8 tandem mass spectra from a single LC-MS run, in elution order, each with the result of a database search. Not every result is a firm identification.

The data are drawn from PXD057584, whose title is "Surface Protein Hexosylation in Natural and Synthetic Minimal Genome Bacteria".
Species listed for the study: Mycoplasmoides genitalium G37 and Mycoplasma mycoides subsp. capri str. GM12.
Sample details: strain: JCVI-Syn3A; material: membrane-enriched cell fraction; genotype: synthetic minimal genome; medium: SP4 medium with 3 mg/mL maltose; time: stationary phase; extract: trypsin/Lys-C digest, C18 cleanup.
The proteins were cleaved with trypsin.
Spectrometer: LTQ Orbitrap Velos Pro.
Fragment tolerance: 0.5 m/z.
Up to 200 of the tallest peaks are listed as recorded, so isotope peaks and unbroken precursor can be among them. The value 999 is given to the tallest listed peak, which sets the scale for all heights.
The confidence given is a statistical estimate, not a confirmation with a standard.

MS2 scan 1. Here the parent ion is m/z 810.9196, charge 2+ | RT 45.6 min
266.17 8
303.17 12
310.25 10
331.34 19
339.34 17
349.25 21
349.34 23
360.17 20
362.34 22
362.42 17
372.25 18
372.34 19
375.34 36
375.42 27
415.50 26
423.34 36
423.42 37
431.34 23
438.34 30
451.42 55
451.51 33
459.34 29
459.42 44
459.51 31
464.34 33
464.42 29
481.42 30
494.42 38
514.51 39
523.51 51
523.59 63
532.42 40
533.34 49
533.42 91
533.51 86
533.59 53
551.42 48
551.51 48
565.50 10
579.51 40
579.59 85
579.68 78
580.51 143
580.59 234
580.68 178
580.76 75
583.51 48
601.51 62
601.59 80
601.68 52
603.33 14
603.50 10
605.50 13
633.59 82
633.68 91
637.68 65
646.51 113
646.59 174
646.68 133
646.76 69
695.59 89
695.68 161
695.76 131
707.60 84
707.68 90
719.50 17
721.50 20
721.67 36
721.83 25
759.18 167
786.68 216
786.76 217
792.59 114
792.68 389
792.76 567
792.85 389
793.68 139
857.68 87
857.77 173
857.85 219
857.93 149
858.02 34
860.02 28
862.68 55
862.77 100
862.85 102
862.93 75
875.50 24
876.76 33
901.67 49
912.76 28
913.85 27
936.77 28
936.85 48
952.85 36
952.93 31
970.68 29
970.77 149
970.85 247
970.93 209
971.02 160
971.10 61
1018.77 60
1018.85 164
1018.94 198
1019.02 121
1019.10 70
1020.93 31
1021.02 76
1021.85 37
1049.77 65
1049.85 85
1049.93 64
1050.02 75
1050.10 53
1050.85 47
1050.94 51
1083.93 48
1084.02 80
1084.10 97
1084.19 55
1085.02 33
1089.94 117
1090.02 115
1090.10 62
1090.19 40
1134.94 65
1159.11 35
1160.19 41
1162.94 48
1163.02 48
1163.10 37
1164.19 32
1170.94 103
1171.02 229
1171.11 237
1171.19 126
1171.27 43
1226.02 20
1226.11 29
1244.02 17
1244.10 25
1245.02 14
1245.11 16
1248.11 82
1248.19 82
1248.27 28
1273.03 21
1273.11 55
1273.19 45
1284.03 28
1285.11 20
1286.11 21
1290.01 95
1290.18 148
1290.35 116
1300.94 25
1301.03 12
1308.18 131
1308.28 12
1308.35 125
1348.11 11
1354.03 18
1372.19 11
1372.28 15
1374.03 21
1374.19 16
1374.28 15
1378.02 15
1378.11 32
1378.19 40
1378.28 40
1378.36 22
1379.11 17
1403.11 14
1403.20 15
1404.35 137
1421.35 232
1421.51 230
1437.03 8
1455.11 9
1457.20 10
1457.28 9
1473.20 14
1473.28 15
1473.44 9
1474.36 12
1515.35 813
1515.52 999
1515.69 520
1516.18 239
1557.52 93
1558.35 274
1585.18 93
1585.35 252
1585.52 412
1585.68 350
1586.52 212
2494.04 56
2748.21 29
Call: AELHSILAGQHDTTK
Chance of being right: 0.50
Other candidates: n/a
Fragment matches: 451.42 b4, 464.42 y4, 579.59 b11++, 601.59 y5, 633.68 b6-H2O, 786.76 y7, 857.85 y8, 952.85 y9-H2O, 970.85 y9, 1021.02 b10, 1021.85 b10 isotope, 1084.02 y10, 1171.11 y11, 1273.11 b12, 1290.01 y12-H2O, 1374.03 b13

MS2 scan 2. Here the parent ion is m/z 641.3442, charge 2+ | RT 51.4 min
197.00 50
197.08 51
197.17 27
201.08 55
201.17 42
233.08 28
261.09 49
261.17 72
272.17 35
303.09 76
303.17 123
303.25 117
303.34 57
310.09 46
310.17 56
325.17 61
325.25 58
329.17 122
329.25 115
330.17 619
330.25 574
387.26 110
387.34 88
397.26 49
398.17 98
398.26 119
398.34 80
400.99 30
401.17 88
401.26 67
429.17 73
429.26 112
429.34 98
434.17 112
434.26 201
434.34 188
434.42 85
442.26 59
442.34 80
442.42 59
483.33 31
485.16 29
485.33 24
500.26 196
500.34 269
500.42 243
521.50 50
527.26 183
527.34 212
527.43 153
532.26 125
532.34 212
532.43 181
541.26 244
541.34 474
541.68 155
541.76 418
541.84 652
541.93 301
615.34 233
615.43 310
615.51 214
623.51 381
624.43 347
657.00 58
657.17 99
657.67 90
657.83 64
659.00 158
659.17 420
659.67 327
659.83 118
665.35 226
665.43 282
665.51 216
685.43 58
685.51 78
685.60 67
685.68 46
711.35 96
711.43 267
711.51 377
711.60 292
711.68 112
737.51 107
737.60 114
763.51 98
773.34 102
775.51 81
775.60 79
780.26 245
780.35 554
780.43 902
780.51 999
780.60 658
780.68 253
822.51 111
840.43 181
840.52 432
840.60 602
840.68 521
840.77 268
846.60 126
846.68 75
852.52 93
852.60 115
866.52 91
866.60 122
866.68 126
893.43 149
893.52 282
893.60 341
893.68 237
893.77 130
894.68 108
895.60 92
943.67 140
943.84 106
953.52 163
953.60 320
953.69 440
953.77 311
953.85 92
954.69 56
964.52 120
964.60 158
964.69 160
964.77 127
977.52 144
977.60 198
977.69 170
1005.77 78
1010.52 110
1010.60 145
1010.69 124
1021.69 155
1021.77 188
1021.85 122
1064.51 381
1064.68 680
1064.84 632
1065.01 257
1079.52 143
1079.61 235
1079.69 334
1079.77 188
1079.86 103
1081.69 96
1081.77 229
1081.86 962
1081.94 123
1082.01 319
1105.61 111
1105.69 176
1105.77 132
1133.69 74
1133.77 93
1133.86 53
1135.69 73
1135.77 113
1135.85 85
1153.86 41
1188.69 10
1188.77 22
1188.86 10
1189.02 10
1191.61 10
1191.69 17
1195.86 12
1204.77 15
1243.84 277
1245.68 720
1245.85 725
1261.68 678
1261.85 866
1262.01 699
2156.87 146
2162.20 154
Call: SIQIEAIEHNK
Chance of being right: 0.90
Other candidates: n/a
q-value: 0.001
Fragment matches: 201.17 b2, 261.17 y2, 329.25 b3, 398.26 y3, 442.34 b4, 527.34 y4, 541.34 y9++, 623.51 y5-NH3, 711.51 y6, 737.60 b7-H2O, 840.60 y7, 866.68 b8-H2O, 953.69 y8, 1021.77 b9, 1081.86 y9, 1135.77 b10

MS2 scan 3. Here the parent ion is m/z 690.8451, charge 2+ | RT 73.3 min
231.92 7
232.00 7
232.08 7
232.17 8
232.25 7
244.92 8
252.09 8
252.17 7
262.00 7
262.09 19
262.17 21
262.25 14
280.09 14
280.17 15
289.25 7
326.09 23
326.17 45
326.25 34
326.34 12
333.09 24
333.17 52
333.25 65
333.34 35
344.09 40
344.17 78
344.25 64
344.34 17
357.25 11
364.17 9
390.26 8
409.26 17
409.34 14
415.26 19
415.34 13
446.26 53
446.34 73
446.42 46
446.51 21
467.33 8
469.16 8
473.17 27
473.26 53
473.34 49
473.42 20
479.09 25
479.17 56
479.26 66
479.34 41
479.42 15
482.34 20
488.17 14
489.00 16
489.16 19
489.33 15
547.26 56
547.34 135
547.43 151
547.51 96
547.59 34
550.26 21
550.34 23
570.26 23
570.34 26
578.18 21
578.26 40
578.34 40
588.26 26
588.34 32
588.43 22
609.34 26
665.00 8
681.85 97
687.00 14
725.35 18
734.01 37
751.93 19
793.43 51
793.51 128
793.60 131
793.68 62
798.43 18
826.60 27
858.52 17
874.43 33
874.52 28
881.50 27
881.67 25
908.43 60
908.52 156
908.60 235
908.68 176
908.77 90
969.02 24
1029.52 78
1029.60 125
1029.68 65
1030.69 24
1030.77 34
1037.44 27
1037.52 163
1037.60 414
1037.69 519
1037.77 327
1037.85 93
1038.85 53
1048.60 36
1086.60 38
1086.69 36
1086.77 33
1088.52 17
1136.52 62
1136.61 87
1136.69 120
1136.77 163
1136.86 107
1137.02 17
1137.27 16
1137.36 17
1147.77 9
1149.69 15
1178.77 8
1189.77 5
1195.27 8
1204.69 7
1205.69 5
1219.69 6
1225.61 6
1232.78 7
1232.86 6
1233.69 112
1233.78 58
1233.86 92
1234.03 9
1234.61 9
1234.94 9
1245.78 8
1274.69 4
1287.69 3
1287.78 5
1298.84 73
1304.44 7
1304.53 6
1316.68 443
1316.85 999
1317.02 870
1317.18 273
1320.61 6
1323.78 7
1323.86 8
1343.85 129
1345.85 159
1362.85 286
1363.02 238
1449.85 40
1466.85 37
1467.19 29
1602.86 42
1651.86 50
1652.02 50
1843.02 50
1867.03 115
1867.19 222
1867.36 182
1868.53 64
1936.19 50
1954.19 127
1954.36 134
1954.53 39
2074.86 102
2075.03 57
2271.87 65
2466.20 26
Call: M[+15.9949]PVEDVFTITGR
Chance of being right: 0.90
Other candidates: n/a
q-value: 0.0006
Fragment matches: 326.17 b3-H2O, 333.25 y3, 344.17 b3, 446.34 y4, 473.26 b4, 547.43 y5, 570.34 b5-H2O, 588.34 b5, 681.85 precursor-H2O++, 793.60 y7, 908.60 y8, 1037.69 y9, 1048.60 b9, 1136.77 y10, 1233.69 y11

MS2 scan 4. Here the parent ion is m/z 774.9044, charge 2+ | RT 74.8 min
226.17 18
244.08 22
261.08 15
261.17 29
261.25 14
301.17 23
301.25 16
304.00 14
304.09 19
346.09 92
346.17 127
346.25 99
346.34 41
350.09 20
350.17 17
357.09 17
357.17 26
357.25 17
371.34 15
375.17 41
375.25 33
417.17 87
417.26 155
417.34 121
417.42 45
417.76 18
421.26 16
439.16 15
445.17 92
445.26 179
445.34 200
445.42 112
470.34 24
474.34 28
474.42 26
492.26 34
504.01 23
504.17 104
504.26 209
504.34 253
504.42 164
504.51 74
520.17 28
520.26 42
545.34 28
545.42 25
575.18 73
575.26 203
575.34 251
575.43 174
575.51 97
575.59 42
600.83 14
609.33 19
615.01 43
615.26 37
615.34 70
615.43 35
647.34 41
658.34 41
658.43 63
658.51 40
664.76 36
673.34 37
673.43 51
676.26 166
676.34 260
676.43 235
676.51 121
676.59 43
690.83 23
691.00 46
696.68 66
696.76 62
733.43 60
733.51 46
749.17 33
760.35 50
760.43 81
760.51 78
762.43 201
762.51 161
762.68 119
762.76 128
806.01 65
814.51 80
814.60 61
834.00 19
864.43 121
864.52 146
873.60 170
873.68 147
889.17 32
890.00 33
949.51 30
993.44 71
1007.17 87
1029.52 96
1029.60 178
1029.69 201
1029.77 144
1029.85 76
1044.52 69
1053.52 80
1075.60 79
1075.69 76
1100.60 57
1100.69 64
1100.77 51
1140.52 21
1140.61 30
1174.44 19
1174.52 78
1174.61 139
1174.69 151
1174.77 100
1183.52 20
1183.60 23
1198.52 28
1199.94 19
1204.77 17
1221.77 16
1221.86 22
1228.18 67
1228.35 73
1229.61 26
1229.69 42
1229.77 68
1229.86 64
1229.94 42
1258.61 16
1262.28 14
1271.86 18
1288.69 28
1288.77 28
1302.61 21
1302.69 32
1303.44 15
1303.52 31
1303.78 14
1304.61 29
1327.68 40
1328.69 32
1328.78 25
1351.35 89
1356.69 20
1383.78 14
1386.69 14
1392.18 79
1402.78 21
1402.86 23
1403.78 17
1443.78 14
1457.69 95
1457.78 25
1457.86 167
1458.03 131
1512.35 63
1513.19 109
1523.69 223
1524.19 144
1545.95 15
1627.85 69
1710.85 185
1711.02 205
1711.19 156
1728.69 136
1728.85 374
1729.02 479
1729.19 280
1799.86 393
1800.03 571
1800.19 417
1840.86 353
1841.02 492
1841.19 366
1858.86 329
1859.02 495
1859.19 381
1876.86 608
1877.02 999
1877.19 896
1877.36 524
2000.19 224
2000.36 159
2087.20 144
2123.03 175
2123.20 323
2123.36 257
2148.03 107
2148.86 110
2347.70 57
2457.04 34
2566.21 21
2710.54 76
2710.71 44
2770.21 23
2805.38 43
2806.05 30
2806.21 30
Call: AYDAVGVISQAVNNK
Chance of being right: 0.30
Other candidates: n/a
Fragment matches: 244.08 y2-NH3, 261.17 y2, 350.09 b3, 357.17 y3-H2O, 375.17 y3, 474.34 y4, 492.26 a5, 520.26 b5, 545.34 y5, 658.34 b7-H2O, 673.43 y6, 676.34 b7, 760.43 y7, 873.60 y8, 1029.69 y10, 1075.60 b11, 1174.69 b12, 1288.69 b13, 1402.86 b14, 1403.78 b14 isotope

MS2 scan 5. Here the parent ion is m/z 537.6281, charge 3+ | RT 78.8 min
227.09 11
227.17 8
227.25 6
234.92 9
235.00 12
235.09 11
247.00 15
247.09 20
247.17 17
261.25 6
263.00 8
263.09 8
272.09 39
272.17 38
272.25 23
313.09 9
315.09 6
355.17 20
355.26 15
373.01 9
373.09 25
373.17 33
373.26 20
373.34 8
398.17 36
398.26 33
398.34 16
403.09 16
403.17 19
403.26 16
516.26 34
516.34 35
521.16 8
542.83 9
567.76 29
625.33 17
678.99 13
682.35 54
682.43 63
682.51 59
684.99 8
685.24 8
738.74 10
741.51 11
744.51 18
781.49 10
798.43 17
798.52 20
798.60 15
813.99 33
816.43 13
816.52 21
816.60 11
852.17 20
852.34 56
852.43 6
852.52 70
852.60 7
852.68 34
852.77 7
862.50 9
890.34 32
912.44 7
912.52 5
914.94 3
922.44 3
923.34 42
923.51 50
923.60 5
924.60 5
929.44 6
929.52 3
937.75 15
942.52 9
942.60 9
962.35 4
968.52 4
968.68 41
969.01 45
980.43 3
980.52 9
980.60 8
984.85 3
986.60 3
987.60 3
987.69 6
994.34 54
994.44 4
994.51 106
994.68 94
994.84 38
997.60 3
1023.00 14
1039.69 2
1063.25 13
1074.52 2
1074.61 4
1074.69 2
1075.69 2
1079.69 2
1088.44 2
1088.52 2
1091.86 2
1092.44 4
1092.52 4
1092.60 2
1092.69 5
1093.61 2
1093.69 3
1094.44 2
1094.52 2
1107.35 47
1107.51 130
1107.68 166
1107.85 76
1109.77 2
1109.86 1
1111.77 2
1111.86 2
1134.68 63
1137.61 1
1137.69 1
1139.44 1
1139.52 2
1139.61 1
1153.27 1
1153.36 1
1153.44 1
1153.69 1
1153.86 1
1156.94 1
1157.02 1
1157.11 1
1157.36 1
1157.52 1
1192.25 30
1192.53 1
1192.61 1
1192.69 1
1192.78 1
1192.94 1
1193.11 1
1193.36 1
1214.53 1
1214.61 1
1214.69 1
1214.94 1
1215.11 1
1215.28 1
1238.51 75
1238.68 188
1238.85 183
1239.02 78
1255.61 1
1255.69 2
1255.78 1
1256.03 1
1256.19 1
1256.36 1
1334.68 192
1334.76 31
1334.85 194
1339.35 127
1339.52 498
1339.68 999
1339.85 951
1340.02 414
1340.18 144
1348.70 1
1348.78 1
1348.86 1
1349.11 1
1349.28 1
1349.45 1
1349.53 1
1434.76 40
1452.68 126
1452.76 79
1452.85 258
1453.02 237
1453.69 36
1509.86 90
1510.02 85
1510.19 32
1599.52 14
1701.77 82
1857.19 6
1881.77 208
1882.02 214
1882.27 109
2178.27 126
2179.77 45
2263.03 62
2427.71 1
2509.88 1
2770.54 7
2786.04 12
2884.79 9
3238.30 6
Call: TGITMLAAGIGNIH[+57.0215]GK
Chance of being right: 0.70
Other candidates: n/a
Fragment matches: 272.09 b3, 373.17 b4, 398.17 y3, 682.43 y6, 816.52 b9, 852.52 y8, 923.51 y9, 968.68 b11-H2O, 994.51 y10, 1107.68 y11, 1238.68 y12, 1339.68 y13, 1434.76 y14-H2O, 1452.85 y14, 1509.86 y15

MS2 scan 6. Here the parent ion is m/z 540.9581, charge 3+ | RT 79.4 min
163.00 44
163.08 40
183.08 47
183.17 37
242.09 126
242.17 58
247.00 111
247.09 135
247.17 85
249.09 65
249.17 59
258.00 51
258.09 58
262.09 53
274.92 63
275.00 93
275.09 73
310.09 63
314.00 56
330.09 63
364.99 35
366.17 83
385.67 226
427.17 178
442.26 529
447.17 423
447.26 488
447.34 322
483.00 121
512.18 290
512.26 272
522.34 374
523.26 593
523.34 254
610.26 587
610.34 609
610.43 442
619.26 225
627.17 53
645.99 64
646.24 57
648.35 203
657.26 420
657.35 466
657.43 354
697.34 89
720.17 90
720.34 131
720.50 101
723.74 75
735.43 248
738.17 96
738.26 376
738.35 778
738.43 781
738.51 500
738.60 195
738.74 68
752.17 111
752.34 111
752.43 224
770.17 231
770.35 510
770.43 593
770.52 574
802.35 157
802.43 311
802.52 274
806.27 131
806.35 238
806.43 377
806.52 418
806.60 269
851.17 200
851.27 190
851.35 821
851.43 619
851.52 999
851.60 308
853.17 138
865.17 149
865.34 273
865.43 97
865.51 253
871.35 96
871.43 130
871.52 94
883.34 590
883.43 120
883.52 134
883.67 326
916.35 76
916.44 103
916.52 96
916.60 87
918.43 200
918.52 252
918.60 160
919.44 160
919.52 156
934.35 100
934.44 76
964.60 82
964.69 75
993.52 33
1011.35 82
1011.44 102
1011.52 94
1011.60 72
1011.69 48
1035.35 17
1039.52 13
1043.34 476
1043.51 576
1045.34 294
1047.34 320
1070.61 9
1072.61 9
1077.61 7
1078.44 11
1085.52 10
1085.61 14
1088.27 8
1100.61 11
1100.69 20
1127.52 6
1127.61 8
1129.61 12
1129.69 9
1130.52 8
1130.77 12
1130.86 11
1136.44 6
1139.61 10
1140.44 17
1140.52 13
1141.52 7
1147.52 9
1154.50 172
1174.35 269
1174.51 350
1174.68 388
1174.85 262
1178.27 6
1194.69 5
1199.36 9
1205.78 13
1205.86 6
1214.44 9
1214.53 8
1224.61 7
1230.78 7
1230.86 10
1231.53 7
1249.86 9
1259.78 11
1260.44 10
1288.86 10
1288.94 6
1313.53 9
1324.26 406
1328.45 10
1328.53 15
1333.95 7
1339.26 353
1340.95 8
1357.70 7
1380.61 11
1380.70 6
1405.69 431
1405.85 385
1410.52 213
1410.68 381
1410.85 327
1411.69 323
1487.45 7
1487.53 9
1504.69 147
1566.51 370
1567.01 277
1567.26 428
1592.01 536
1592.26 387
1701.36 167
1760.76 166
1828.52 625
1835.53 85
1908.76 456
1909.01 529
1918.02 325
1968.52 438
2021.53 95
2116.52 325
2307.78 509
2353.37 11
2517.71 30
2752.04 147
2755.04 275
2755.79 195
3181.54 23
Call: NTAEQIIIQYGGSVK
Chance of being right: 0.90
Other candidates: n/a
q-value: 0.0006
Fragment matches: 385.67 b7++, 442.26 b8++, 447.26 y5, 483.00 y9++, 610.34 y6, 657.35 b6, 738.43 y7, 752.43 b7-H2O, 770.43 b7, 851.52 y8, 865.51 b8-H2O, 883.34 b8, 964.60 y9, 993.52 b9-H2O, 1011.44 b9, 1077.61 y10, 1174.68 b10, 1205.78 y11, 1405.69 y13

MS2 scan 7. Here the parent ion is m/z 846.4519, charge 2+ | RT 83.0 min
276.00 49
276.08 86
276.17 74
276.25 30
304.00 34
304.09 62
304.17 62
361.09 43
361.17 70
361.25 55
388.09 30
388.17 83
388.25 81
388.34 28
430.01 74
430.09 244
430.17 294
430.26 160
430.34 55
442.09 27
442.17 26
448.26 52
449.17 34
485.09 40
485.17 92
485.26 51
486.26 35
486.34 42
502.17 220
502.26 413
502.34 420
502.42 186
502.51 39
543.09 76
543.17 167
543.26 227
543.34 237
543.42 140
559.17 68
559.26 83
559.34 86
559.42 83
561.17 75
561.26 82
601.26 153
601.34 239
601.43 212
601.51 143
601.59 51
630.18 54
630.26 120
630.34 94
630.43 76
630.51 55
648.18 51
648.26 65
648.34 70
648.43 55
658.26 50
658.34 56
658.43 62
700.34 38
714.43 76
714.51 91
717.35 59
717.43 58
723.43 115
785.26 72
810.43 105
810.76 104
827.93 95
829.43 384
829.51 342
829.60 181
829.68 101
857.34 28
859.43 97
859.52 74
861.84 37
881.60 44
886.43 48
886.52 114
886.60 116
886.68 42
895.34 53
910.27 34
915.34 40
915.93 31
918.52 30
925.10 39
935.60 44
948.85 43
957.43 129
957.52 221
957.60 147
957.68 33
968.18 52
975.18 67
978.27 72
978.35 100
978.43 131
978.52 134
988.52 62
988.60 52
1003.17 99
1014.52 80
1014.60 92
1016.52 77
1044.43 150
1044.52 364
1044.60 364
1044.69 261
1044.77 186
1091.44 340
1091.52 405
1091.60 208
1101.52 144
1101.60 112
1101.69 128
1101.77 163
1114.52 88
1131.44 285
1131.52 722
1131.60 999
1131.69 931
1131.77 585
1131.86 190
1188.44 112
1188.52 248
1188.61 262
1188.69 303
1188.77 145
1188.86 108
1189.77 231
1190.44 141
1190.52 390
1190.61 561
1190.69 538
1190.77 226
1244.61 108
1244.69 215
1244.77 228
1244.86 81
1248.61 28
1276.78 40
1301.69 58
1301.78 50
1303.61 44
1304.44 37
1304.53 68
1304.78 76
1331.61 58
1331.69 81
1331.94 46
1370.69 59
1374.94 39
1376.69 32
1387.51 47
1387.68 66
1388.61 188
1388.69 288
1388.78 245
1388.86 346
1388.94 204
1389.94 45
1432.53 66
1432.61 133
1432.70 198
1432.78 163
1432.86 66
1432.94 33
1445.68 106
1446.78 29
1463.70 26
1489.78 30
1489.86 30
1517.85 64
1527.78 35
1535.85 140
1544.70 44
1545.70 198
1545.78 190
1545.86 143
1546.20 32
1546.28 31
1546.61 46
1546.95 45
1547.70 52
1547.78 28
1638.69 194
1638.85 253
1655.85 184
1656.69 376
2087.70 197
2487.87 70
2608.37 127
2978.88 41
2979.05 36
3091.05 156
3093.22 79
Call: [+57.0215]-VFGSISSQDIVNQLK
Chance of being right: 0.55
Other candidates: n/a
Fragment matches: 276.08 a2, 304.17 b2, 361.17 b3, 388.17 y3, 430.17 b4-H2O, 448.26 b4, 485.26 y4-NH3, 502.34 y4, 543.34 b5-H2O, 561.26 b5, 601.34 y5, 630.26 b6-H2O, 648.34 b6, 714.51 y6, 717.35 b7-H2O, 829.43 y7, 957.52 y8, 978.52 b9, 1044.52 y9, 1091.52 b10, 1114.52 y10-NH3, 1131.60 y10, 1190.61 b11, 1244.77 y11, 1304.78 b12, 1331.69 y12, 1370.69 y13-H2O, 1388.86 y13, 1432.70 b13, 1527.78 b14-H2O, 1535.85 y14, 1545.70 b14

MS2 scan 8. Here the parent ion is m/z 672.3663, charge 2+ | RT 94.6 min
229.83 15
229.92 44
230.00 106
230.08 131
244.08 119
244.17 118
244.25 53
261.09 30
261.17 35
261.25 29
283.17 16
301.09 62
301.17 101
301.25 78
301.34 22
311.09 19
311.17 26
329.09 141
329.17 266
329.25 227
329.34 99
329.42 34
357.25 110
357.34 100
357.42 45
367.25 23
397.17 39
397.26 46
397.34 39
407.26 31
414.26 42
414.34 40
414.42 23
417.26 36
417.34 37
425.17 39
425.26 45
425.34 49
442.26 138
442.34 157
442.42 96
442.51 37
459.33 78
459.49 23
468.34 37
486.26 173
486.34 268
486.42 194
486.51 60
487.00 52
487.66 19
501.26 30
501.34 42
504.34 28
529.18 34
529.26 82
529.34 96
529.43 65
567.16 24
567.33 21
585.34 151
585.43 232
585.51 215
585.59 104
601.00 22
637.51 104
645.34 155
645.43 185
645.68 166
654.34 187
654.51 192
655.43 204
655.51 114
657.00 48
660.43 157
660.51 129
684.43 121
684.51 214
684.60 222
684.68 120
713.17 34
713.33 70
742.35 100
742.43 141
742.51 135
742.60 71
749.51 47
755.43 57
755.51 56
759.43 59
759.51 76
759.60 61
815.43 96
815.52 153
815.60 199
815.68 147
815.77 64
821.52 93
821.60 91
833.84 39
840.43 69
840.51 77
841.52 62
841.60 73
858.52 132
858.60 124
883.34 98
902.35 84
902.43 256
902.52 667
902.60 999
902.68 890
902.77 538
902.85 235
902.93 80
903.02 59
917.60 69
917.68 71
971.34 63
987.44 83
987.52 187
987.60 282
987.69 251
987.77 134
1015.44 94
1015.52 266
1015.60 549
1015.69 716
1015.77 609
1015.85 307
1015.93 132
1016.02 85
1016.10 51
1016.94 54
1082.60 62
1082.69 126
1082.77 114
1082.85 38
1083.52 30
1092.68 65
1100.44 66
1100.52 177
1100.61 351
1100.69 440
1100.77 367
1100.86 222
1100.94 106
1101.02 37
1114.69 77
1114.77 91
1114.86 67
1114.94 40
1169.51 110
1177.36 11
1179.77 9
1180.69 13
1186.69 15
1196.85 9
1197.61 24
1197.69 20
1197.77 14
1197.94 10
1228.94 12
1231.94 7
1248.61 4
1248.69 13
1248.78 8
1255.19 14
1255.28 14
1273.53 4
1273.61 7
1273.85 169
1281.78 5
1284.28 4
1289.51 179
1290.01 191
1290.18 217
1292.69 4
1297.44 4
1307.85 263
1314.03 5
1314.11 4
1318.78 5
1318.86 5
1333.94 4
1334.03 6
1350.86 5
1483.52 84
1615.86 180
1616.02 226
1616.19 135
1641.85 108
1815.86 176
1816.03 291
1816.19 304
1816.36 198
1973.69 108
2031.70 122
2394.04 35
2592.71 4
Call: N[+0.9840]NVISMVVEIPK
Chance of being right: 0.50
Other candidates: NN[+0.9840]VISMVVEIPK (prob. 0.45)
Fragment matches for the first candidate: 230.08 b2, 244.08 y2, 301.17 a3, 311.17 b3-H2O, 329.17 b3, 357.25 y3, 414.26 a4, 425.34 b4-NH3, 442.34 b4, 468.34 y4-H2O, 486.34 y4, 501.34 a5, 529.34 b5, 567.33 y5-H2O, 585.43 y5, 660.43 b6, 684.60 y6, 742.43 b7-NH3, 759.51 b7, 815.60 y7, 840.51 b8-H2O, 858.52 b8, 902.60 y8, 987.60 b9, 1015.69 y9, 1082.69 b10-H2O, 1100.69 b10, 1114.77 y10, 1197.61 b11